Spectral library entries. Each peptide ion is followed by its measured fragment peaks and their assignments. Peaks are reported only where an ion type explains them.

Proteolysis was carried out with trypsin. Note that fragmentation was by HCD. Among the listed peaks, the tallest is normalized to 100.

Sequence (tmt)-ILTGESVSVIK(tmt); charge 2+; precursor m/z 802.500
230.169 100 = intact tag; 315.258 17 = a1
343.252 26 = b1; 376.274 24 = y1
456.337 9 = b2; 489.357 9 = y2
557.382 4 = b3; 588.425 4 = y3
675.456 8 = y4; 715.450 6 = a5
743.446 16 = b5; 830.477 8 = b6
861.558 4 = y6; 929.547 4 = b7
998.565 4 = b8-H2O; 1016.576 7 = b8
1047.620 4 = y8; 1097.633 4 = b9-H2O
1148.666 5 = y9; 1261.746 5 = y10
Confidence: 0.99

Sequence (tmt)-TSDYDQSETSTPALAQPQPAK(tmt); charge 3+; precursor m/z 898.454
136.075 4 = Imm-Y; 141.101 9 = internal PA-CO
169.096 26 = internal PA; 185.127 4 = internal AL
198.122 6 = internal QP-CO; 199.070 3 = internal SE-H2O
217.081 4 = internal SE; 226.117 17 = internal QP
230.169 19 = intact tag; 270.143 4 = internal TPA
272.685 3 = y3 2+; 282.180 15 = internal PAL
331.216 4 = b1; 353.216 6 = internal PALA
376.273 25 = y1; 447.310 8 = y2
481.274 4 = internal PALAQ; 533.273 22 = b3
544.361 100 = y3; 655.393 8 = y4-NH3
672.420 6 = y4; 696.335 17 = b4
769.471 72 = y5; 811.360 41 = b5
880.502 11 = y6-NH3; 911.423 4 = a6
939.418 27 = b6; 968.565 6 = y7
1008.439 9 = b7-H2O; 1026.450 14 = b7
1127.495 5 = a8; 1137.479 4 = b8-H2O
1155.492 22 = b8; 1228.543 3 = a9
1238.528 5 = b9-H2O; 1249.740 5 = y10
1256.538 11 = b9; 1325.558 11 = b10-H2O
1343.570 9 = b10; 1416.620 5 = a11
1426.607 11 = b11-H2O; 1444.616 10 = b11
Confidence: 0.99